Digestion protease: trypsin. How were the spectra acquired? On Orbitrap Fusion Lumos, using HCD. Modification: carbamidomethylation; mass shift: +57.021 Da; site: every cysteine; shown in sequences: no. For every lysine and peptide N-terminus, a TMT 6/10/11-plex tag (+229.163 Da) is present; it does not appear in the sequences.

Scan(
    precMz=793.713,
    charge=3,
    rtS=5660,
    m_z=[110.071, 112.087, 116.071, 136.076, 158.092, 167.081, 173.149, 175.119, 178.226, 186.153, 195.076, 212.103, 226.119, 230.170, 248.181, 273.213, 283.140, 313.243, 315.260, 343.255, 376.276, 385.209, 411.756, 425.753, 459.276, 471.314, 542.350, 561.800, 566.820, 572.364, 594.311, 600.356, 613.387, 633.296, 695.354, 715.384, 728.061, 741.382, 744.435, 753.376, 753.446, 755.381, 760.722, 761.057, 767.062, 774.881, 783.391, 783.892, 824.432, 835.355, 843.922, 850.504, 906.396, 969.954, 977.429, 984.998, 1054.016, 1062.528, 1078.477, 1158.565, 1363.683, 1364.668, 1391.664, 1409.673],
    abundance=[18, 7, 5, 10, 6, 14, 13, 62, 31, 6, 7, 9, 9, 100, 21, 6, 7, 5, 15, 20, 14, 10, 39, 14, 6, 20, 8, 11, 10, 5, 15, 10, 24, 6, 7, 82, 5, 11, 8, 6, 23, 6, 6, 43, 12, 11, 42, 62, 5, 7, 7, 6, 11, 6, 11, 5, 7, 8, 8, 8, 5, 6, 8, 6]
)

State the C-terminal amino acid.
The residue is arginine (R).

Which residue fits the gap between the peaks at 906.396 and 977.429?
Between the peaks lies a gap of 71.033, matching alanine (A), for which the residue mass is 71.037.

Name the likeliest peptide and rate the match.
* IQAAAS[Phospho]PPANATAASDTNAGDR 99%

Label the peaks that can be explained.
112.087: imm. R-17, 158.092: y1-17, 175.119: y1, 230.170: whole tag, 283.140: PAN internal, 315.260: a1, 343.255: b1, 471.314: b2, 542.350: b3, 613.387: b4, 633.296: y6, 753.446: b6-98, 761.057: parent-98^3, 835.355: y8, 850.504: b7-98, 906.396: y9, 969.954: y21-98^2, 977.429: y10, 1078.477: y11

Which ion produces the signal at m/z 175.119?
What appears at m/z 175.119 is y1, namely the last residue (R), charge 1+.

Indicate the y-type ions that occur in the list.
y1, y6, y8, y9, y10 and y11.

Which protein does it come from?
Glycogen synthase kinase-3 beta (Gsk3b, Q9WV60), residues 384 to 405.

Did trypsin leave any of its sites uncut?
No missed sites.